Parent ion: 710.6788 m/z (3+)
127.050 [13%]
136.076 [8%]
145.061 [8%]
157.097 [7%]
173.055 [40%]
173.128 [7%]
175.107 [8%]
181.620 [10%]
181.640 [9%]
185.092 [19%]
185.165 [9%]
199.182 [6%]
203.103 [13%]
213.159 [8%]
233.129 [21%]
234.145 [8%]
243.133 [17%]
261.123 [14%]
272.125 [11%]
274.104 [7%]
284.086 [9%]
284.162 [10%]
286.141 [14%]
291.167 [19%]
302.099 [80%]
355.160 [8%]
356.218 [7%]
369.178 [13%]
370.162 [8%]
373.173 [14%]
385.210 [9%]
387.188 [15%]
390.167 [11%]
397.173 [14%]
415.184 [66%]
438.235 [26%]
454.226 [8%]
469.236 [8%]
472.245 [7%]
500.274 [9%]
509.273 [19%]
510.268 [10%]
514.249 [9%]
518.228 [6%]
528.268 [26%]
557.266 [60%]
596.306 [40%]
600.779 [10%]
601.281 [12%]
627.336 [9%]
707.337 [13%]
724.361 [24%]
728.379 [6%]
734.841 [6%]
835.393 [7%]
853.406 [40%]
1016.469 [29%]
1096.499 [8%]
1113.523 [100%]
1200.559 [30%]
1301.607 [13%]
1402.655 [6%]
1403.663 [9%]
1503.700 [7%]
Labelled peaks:
234.15: y2 +SK
291.17: y3 +G
438.24: y4 +F
509.27: y5 +A
596.31: y6 +S
724.36: y7 +Q
853.41: y8 +E
1016.47: y9 +Y
1113.52: y10 +P
557.27: y10²⁺
1200.56: y11 +S
600.78: y11²⁺
1301.61: y12 +T
1402.66: y13 +T
1503.70: y14 +T
173.06: b2 +GD
302.10: b3 +E
415.18: b4 +L
528.27: b5 +I
627.34: b6 +V
728.38: b7 +T
707.34: y7-NH3
835.39: y8-H2O
1096.50: y10-NH3
284.09: b3-H2O
397.17: b4-H2O
145.06: a2
274.10: a3
387.19: a4
500.27: a5
157.10: SP-CO internal
175.11: TT-CO internal
185.09: SP internal
185.17: IV-CO internal
203.10: TT internal
213.16: IV internal
233.13: PY-CO internal
243.13: EL internal
261.12: PY internal
286.14: TSP internal
356.22: ELI internal
390.17: PYE internal
518.23: PYEQ internal
136.08: imm(Y)
601.28: y11²⁺ isotope
1403.66: y13 isotope
Putative peptide: GDELIVTTTSPYEQSAFGSK
Probability correct: 99%
Molecular formula: C93H144N22O35 | Calculated mass: 2129.0164 Da | Precursor mass error: -0.9 ppm | Matched intensity: 85% | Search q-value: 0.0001 | Neutral mass: 2129.015 Da | Specificity: one end was not made by the enzyme | Stretches of unproven order: G1-D2, S19-K20

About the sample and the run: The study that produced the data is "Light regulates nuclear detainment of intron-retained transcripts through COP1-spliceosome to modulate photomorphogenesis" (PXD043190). Organism(s): Arabidopsis thaliana. Sample details: genotype: DCS3 overexpression (HA tag); treatment: immunoprecipitation bait DCS3 (HA tag). Peptides were produced with trypsin as the protease. Recorded with HCD fragmentation (instrument: Orbitrap Fusion).